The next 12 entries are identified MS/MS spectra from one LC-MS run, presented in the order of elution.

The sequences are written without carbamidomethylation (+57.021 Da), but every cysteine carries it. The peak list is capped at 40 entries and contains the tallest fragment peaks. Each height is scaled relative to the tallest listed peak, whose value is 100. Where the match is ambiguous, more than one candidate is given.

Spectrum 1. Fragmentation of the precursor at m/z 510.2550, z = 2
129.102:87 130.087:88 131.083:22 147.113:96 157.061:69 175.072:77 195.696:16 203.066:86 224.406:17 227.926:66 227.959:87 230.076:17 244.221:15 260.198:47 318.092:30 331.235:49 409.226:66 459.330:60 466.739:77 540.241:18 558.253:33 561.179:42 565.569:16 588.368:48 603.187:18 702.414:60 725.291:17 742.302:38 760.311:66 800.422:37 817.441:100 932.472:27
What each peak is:
- 147.11: y(1)
- 260.20: y(2)
- 331.24: y(3)
- 459.33: y(4)
- 588.37: y(5)
- 702.41: y(6)
- 817.44: y(7)
- 409.23: y(7)^2+
- 932.47: y(8)
- 466.74: y(8)^2+
- 203.07: b(2)
- 318.09: b(3)
- 561.18: b(5)
- 760.31: b(7)
- 129.10: y(1)-18
- 130.09: y(1)-17
- 800.42: y(7)-17
- 742.30: b(7)-18
- 175.07: a(2)
- 230.08: internal DN
Putative peptide: SDDNEKALK (very strong, 99%)

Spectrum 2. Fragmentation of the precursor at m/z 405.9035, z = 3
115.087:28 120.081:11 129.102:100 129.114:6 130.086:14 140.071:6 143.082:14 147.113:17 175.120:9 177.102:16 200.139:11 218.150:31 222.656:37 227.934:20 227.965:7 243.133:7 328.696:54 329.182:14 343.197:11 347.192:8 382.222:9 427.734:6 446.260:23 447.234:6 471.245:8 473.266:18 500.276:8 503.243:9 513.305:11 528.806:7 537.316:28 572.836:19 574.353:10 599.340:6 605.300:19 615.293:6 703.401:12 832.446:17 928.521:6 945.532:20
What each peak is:
- 147.11: y(1)
- 218.15: y(2)
- 347.19: y(3)
- 446.26: y(4)
- 574.35: y(5)
- 703.40: y(6)
- 832.45: y(7)
- 945.53: y(8)
- 473.27: y(8)^2+
- 537.32: y(9)^2+
- 572.84: y(10)^2+
- 382.22: y(10)^3+
- 143.08: b(2)
- 513.31: b(5)
- 129.10: y(1)-18
- 130.09: y(1)-17
- 200.14: y(2)-18
- 329.18: y(3)-18
- 343.20: y(6)-18^2+
- 528.81: y(9)-17^2+
- 115.09: a(2)
- 243.13: internal LE
- 500.28: internal KLEE
Putative peptide: AAKLEEKVEAK (very strong, 99%)

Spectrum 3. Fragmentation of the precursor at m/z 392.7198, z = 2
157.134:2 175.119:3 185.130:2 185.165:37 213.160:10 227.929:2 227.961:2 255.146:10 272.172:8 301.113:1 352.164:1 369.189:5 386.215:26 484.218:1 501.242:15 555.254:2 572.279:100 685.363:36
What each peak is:
- 175.12: y(1)
- 272.17: y(2)
- 386.22: y(3)
- 501.24: y(4)
- 572.28: y(5)
- 685.36: y(6)
- 213.16: b(2)
- 255.15: y(2)-17
- 369.19: y(3)-17
- 484.22: y(4)-17
- 555.25: y(5)-17
- 185.17: a(2)
- 157.13: internal LA-28
- 185.13: internal LA
- 301.11: internal ADN
Putative peptide: VLADNPR (very strong, 99%)

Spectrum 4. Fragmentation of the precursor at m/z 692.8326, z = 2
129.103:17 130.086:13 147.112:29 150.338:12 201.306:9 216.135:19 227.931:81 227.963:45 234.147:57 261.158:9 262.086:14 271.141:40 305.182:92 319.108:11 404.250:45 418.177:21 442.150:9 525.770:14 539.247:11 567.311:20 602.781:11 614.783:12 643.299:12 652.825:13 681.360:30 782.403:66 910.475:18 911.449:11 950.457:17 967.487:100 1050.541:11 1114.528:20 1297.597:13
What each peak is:
- 147.11: y(1)
- 234.15: y(2)
- 305.18: y(3)
- 404.25: y(4)
- 567.31: y(5)
- 681.36: y(6)
- 782.40: y(7)
- 910.48: y(8)
- 967.49: y(9)
- 1114.53: y(10)
- 614.78: y(11)^2+
- 643.30: y(12)^2+
- 271.14: b(3)
- 418.18: b(4)
- 130.09: y(1)-17
- 216.14: y(2)-18
- 950.46: y(9)-17
- 129.10: a(2)
- 262.09: internal NM[Oxidation]
- 319.11: internal GNM[Oxidation]
Putative peptide: VGNM[Oxidation]GQTNYVASK (very strong, 99%)

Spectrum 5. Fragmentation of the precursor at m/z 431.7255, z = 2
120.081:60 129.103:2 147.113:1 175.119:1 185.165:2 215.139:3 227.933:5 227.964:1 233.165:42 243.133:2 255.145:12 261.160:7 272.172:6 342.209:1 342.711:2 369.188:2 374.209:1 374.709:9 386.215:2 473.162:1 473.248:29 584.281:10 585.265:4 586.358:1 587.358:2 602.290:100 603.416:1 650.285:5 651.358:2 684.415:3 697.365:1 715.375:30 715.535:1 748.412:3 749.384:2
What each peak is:
- 175.12: y(1)
- 272.17: y(2)
- 386.22: y(3)
- 473.25: y(4)
- 602.29: y(5)
- 715.38: y(6)
- 261.16: b(2)
- 255.15: y(2)-17
- 369.19: y(3)-17
- 584.28: y(5)-18
- 585.27: y(5)-17
- 697.37: y(6)-18
- 233.17: a(2)
- 215.14: internal LE-28
- 243.13: internal LE
- 120.08: imm F
Putative peptide: FLESNPR (very strong, 99%)

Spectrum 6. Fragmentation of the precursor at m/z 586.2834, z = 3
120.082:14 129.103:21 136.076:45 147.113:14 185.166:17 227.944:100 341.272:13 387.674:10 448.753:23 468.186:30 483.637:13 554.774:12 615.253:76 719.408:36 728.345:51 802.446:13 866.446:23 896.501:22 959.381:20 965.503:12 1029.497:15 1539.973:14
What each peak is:
- 147.11: y(1)
- 719.41: y(7)
- 866.45: y(8)
- 1029.50: y(9)
- 468.19: b(4)
- 615.25: b(5)
- 728.35: b(6)
- 129.10: y(1)-18
- 802.45: y(8)-64
- 965.50: y(9)-64
- 120.08: imm F
- 136.08: imm Y
Putative peptide: HSENFLYM[Oxidation]GSQTAKK (strong, 90%)

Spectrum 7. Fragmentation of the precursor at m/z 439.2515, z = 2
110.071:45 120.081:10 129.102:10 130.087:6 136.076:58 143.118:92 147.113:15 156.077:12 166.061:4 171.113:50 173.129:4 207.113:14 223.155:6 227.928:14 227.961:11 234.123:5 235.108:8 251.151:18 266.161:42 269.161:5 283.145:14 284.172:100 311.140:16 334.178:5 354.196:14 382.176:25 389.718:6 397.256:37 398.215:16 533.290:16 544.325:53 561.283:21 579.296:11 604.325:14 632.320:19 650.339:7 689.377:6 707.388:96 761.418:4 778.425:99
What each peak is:
- 147.11: y(1)
- 284.17: y(2)
- 397.26: y(3)
- 544.33: y(4)
- 707.39: y(5)
- 354.20: y(5)^2+
- 778.43: y(6)
- 389.72: y(6)^2+
- 171.11: b(2)
- 334.18: b(3)
- 129.10: y(1)-18
- 130.09: y(1)-17
- 266.16: y(2)-18
- 143.12: a(2)
- 207.11: internal AY-28
- 223.16: internal IH-28
- 235.11: internal AY
- 251.15: internal IH
- 283.15: internal YF-28
- 311.14: internal YF
- 382.18: internal AYF
- 561.28: internal YFIH
- 110.07: imm H
- 120.08: imm F
- 136.08: imm Y
Putative peptide: VAYFIHK (very strong, 99%)

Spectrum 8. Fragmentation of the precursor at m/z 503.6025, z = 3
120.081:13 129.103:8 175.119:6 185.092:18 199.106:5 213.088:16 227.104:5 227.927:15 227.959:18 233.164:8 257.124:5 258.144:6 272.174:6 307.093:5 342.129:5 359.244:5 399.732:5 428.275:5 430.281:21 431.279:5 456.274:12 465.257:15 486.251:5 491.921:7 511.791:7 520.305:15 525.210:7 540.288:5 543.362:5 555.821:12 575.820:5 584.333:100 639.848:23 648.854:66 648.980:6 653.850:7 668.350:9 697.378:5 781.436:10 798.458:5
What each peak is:
- 175.12: y(1)
- 272.17: y(2)
- 428.28: y(3)
- 798.46: y(6)
- 399.73: y(6)^2+
- 456.27: y(7)^2+
- 520.31: y(8)^2+
- 555.82: y(9)^2+
- 584.33: y(10)^2+
- 648.85: y(11)^2+
- 697.38: y(12)^2+
- 465.26: y(12)^3+
- 213.09: b(2)
- 342.13: b(3)
- 540.29: y(4)-17
- 668.35: y(5)-17
- 781.44: y(6)-17
- 511.79: y(8)-17^2+
- 575.82: y(10)-17^2+
- 639.85: y(11)-18^2+
- 185.09: a(2)
- 199.11: internal PE-28
- 227.10: internal PE
- 257.12: internal GAQ
Putative peptide: DPEGAQILQERPR (strong, 90%)

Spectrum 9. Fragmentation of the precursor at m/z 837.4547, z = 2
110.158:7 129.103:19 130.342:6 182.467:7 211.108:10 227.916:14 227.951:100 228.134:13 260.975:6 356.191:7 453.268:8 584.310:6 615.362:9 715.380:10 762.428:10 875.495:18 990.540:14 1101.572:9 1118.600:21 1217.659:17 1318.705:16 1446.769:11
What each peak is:
- 615.36: y(6)
- 762.43: y(7)
- 875.50: y(8)
- 990.54: y(9)
- 1118.60: y(10)
- 1217.66: y(11)
- 1318.71: y(12)
- 1446.77: y(13)
- 228.13: b(2)
- 356.19: b(3)
- 129.10: y(1)-18
- 1101.57: y(10)-17
- 715.38: y(13)-17^2+
- 211.11: b(2)-17
Putative peptide: VQQTVQDLFGRAPSK (very strong, 99%)

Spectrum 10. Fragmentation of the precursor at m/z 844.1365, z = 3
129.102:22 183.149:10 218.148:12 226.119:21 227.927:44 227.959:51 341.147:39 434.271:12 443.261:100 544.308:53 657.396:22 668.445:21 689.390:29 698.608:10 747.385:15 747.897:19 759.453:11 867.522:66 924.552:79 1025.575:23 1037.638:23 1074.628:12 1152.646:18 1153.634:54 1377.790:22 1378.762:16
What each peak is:
- 218.15: y(2)
- 443.26: y(4)
- 544.31: y(5)
- 657.40: y(6)
- 867.52: y(8)
- 434.27: y(8)^2+
- 924.55: y(9)
- 1037.64: y(10)
- 1152.65: y(11)
- 1377.79: y(14)
- 689.39: y(14)^2+
- 668.45: b(6)
- 1025.58: b(10)
- 1153.63: b(11)
- 1378.76: b(14)
- 747.39: b(15)^2+
- 129.10: y(1)-18
- 226.12: internal QP
- 341.15: internal DQP
Putative peptide: AKKLQVNAGDQPGADLGPLITPQAK (strong, 90%)

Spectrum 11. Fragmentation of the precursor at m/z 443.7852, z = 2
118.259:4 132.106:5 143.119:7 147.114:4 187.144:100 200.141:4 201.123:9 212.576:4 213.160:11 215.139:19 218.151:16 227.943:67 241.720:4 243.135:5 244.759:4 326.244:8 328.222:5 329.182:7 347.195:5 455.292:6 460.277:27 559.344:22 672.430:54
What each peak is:
- 147.11: y(1)
- 218.15: y(2)
- 347.20: y(3)
- 460.28: y(4)
- 559.34: y(5)
- 672.43: y(6)
- 215.14: b(2)
- 328.22: b(3)
- 200.14: y(2)-18
- 201.12: y(2)-17
- 329.18: y(3)-18
- 187.14: a(2)
- 213.16: internal LV
- 243.14: internal LE
- 326.24: internal LLV
Putative peptide: TLLVLEAK (very strong, 99%)

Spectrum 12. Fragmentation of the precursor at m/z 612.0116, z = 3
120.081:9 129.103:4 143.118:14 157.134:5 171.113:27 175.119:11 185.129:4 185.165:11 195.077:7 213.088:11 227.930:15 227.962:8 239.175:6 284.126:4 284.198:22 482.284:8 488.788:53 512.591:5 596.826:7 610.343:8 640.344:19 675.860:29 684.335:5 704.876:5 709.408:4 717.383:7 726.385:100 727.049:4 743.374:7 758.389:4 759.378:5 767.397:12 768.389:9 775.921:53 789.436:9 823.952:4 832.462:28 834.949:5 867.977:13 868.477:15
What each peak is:
- 175.12: y(1)
- 488.79: y(9)^2+
- 596.83: y(11)^2+
- 640.34: y(12)^2+
- 675.86: y(13)^2+
- 726.39: y(14)^2+
- 775.92: y(15)^2+
- 832.46: y(16)^2+
- 867.98: y(17)^2+
- 171.11: b(2)
- 284.20: b(3)
- 789.44: y(7)-17
- 717.38: y(14)-18^2+
- 823.95: y(16)-17^2+
- 143.12: a(2)
- 157.13: internal AL-28
- 185.13: internal AL
- 120.08: imm F
- 868.48: y(17)^2+ M+1
Putative peptide: VALVTASTDGIGFAISRR (very strong, 99%)

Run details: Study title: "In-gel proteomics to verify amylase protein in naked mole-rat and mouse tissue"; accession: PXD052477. The study's record names Mus musculus and Heterocephalus glaber. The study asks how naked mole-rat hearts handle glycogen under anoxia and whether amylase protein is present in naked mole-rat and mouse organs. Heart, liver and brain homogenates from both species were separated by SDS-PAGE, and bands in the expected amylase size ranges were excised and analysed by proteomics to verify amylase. Recorded for this sample: extract: in-gel tryptic digest. Proteins were cut into peptides with trypsin. Precursors were fragmented using HCD; instrument: Orbitrap Exploris 480.